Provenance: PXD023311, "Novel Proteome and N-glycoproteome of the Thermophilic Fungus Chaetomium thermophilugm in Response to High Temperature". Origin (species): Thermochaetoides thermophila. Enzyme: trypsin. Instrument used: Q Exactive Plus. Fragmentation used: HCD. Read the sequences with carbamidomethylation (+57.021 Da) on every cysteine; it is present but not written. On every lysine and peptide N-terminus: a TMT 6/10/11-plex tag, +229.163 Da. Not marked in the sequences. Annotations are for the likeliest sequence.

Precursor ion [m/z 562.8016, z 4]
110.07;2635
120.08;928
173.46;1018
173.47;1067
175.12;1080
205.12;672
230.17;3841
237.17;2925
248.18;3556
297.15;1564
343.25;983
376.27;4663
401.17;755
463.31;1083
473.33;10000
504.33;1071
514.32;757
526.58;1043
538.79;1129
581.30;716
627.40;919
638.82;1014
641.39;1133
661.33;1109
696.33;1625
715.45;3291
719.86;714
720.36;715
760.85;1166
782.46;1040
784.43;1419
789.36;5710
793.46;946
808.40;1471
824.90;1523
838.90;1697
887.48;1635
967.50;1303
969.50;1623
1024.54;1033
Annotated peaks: y1 at 376.27, y2 at 473.33, y2 2+ at 237.17, b1 at 343.25, b6 at 887.48, b7 at 1024.54, b8 2+ at 581.30, b9 2+ at 638.82, b10 2+ at 696.33, b11 2+ at 760.85, b12 2+ at 789.36, b12 3+ at 526.58, b13 2+ at 838.90, int(DEGV) at 401.17, H immonium at 110.07, whole tag at 230.17
Possible sequences:
1. IIGCVDHHDDEGVVPK, 0.99
Modified residues: only the fixed ones
Theoretical neutral mass: 2247.1723 Da
Backbone bonds with an ion: 11 of 15
Measured neutral mass: 2247.177 Da
Stretches of unproven order: I2-D6